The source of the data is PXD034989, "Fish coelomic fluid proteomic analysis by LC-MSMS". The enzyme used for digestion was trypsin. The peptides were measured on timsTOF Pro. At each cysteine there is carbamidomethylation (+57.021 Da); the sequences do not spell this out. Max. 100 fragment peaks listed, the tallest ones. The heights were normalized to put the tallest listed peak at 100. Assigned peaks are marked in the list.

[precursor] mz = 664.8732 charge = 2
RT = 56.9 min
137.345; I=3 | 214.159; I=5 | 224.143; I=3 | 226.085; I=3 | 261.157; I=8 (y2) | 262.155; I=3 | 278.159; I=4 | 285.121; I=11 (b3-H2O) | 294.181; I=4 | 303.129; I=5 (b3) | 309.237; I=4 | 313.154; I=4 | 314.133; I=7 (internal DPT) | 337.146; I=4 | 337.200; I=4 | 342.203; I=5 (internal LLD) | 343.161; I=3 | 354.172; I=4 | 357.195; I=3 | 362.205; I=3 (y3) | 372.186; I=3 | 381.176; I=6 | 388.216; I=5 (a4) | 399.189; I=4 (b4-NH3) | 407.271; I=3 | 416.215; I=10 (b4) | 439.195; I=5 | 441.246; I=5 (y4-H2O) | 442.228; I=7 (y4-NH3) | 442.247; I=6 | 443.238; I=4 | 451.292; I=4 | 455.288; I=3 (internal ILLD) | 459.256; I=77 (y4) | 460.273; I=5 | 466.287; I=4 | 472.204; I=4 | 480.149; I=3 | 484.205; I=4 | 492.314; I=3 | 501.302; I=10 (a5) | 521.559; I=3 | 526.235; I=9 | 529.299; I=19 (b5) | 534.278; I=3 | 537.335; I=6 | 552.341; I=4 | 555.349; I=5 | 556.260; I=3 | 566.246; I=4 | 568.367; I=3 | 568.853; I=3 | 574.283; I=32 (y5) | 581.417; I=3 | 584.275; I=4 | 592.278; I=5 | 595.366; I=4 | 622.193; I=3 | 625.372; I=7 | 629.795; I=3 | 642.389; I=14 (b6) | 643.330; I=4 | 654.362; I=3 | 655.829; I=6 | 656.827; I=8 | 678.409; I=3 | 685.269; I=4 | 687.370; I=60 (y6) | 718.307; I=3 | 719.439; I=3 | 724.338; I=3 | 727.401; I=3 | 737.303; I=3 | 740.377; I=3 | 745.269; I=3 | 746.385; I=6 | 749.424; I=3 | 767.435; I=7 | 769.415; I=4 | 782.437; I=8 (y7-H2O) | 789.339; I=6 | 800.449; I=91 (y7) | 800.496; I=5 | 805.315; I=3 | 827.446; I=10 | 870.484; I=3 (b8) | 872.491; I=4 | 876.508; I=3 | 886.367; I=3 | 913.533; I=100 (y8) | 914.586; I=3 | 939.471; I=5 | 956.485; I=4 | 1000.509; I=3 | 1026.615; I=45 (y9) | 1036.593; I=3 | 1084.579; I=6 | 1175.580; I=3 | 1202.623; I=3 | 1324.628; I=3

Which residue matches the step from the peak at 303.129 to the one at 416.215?
Spacing 113.086 -> leucine or isoleucine (L/I), residue mass 113.084.

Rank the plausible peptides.
SSQIILLDPTNK
Reliability: 0.99

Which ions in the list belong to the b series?
b3, b4, b5, b6 and b8.